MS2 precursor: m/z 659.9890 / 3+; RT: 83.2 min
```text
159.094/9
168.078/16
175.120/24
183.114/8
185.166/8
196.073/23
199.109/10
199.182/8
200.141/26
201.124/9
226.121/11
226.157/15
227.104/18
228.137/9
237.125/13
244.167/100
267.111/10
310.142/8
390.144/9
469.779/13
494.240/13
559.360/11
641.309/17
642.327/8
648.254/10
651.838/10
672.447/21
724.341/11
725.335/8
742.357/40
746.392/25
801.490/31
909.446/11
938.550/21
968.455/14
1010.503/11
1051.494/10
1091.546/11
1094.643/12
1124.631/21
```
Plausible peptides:
  NLEHFTPETYSNMGIPK, confident
Elemental formula: C88H132N22O28S; Theoretical neutral mass: 1976.9302 Da; Share of listed intensity explained: 53%; Bond coverage: 7 of 16; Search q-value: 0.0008; Protein match: VMP30.1 (VMP30.1, I0E0A1); Neutral mass: 1976.945 Da
Assignments: y2 244.17; b6 742.36; a2 200.14; y7 746.39; internal-PE 227.10; b5 641.31; y2-18 226.16; b8 968.46; b4 494.24; y9 1010.50; b6-18 724.34; internal-TP 199.11; b9-18 1051.49; internal-EH 267.11; internal-SNMG 390.14; b2 228.14; b6-17 725.34; y6-17 642.33

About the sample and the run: The sample was taken from Bombyx mori. The sample: material: whole animal; time: egg, freshly laid (white); stage: egg. The peptides result from digestion with trypsin. The instrument was Orbitrap Exploris 480, and the fragmentation method was HCD.